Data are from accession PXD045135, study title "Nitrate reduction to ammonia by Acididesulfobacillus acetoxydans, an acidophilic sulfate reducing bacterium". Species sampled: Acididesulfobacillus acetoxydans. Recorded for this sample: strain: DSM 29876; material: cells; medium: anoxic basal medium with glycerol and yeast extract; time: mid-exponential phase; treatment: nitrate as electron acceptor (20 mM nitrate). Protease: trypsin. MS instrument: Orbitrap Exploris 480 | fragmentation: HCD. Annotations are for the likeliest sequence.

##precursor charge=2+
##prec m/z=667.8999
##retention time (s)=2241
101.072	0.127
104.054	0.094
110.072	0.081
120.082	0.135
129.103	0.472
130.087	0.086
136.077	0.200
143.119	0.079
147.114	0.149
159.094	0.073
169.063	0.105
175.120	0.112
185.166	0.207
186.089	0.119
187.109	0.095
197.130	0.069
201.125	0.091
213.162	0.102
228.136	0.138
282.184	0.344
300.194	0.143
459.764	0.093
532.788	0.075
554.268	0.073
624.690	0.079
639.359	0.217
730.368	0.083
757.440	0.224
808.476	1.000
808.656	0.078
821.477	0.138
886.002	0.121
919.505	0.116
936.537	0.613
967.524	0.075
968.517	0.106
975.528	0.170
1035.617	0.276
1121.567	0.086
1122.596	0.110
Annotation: y1 +R at 175.12, y6 at 808.48, y7 +Q at 936.54, b2 +VS at 187.11, b3 +I at 300.19, y7-NH3 at 919.51, b3-H2O at 282.18, internal IV-CO at 185.17, internal SI at 201.13, internal IV at 213.16, internal VQ at 228.14, immonium Q at 101.07, immonium F at 120.08, immonium Y at 136.08
Putative peptide: VSIVQPIYLFR
Reliability: 99%
Not ruled out: -
Calculated mass: 1333.7758 Da; Backbone bonds with an ion: 5 of 10; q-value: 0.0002; Protein match: DUF218 domain containing protein (DEACI_0040, A0A8S0XD39); Location: 213-223; Protein's organism: Acididesulfobacillus acetoxydans